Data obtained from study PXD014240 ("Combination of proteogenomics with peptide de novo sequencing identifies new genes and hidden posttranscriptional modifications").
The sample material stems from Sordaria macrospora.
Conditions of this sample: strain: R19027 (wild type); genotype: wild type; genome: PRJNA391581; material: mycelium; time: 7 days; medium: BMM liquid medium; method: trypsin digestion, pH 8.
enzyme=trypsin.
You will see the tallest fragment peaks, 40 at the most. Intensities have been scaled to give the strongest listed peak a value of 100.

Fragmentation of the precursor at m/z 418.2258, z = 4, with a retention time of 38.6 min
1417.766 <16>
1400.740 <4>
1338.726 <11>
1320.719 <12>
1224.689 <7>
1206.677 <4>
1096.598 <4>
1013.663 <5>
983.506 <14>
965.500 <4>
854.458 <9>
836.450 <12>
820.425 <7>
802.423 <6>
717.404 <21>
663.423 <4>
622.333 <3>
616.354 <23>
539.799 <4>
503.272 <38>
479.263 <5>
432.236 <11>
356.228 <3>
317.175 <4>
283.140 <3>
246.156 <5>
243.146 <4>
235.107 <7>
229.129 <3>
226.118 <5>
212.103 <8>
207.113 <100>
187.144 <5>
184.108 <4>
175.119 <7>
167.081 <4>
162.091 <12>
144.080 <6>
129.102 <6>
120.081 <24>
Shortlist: {"SFPNKIEHTIAWAR": "very strong"}
Calculated monoisotopic mass: 1668.8736 Da
Error: +0.3 ppm
Backbone bonds with an ion: 12 of 13
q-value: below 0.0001
From protein: Ubiquitin-activating enzyme E1 1 (SMACR_01774, A0A8S9A3E3)
Residues: 613-626
Species: Sordaria macrospora
Residues the ladder does not order: S1-F2
Peak assignments:
a2: 207.11
y4: 503.27
imm(F): 120.08
y5: 616.35
y6: 717.40
y12-H2O: 1417.77
y8: 983.51
y7-H2O: 836.45
y11-H2O: 1320.72
y11: 1338.73
y3: 432.24
y7: 854.46
int PN: 212.10
b2: 235.11
y1: 175.12
y10: 1224.69
y2: 246.16
y12³⁺: 479.26
y8-H2O: 965.50
y9: 1096.60
int PN-CO: 184.11
y10-H2O: 1206.68
int NK: 243.15
y9-H2O²⁺: 539.80
y2-NH3: 229.13
int NKI: 356.23